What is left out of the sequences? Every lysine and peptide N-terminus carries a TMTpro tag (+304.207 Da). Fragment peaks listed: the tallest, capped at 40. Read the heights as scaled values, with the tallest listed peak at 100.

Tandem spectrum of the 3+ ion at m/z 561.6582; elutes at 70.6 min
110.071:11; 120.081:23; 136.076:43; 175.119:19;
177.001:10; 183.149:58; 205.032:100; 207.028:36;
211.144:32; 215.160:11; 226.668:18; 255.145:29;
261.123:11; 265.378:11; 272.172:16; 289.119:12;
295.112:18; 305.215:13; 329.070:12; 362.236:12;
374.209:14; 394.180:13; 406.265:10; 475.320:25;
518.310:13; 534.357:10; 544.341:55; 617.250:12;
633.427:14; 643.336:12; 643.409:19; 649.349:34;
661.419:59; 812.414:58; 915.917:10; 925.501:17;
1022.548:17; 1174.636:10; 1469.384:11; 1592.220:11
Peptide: GLSVPIYMVFPR (secure)
Modifications: only the fixed ones
Calculated mass: 1681.9550 Da
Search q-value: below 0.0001
Protein: Vacuolar protein sorting-associated protein 26C (VPS26C, O14972)
Protein positions: 245-256
Measured neutral mass: 1681.953 Da
Fragment matches:
110.071:11 none; 120.081:23 F immonium; 136.076:43 Y immonium; 175.119:19 y1+;
177.001:10 none; 183.149:58 internal PI-CO; 205.032:100 none; 207.028:36 none;
211.144:32 internal PI; 215.160:11 none; 226.668:18 none; 255.145:29 y2-NH3+;
261.123:11 none; 265.378:11 none; 272.172:16 y2+; 289.119:12 none;
295.112:18 internal YM; 305.215:13 intact tag; 329.070:12 none; 362.236:12 b1+;
374.209:14 internal PIY; 394.180:13 internal YMV; 406.265:10 none; 475.320:25 b2+;
518.310:13 y4+; 534.357:10 a3+; 544.341:55 b3-H2O+; 617.250:12 none;
633.427:14 a4+; 643.336:12 none; 643.409:19 b4-H2O+; 649.349:34 y5+;
661.419:59 b4+; 812.414:58 y6+; 915.917:10 none; 925.501:17 y7+;
1022.548:17 y8+; 1174.636:10 none; 1469.384:11 none; 1592.220:11 none

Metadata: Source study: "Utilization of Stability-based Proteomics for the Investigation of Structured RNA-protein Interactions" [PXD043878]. The biological source of the sample is Homo sapiens. Sample details: strain: LNCaP; material: nuclear lysate. Enzyme: trypsin. Recorded with HCD fragmentation (instrument: Orbitrap Exploris 480).